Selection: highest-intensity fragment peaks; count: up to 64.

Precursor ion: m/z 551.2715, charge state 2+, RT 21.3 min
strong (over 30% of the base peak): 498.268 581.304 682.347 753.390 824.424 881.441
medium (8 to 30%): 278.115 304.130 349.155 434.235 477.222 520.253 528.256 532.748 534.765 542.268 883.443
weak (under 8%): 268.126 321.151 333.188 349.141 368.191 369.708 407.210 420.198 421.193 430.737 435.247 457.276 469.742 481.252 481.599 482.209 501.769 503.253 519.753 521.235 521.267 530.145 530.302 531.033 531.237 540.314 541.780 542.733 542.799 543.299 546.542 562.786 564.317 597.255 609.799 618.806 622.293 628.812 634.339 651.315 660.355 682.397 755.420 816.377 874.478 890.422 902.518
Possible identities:
* (cam)-YGAATFTSAR (70%)
Neutral mass: 1100.528 Da
Peak annotations: 333.19 [y3], 434.24 [y4], 581.30 [y5], 682.35 [y6], 753.39 [y7], 824.42 [y8], 881.44 [y9], 278.12 [b2], 521.24 [b5], 368.19 [y7-H2O^2], 321.15 [a3], 542.27 [precursor-H2O^2]

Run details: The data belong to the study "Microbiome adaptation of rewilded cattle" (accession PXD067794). The material is from Bos taurus. The study examines the gut microbiome of a herd of rewilded cattle foraging on forest plants, grasses and seaweeds, using metagenomics, metaproteomics and plant DNA sequencing. Faecal samples from one collection period were analysed by metaproteomics to see which forages are digested and how microbial functions look. Recorded for this sample: material: feces; setting: rewilded free-ranging herd, forest and coastal foraging; extract: microbial cell protein, in-gel tryptic digest. Digestion was done with trypsin. MS/MS acquired on timsTOF Pro.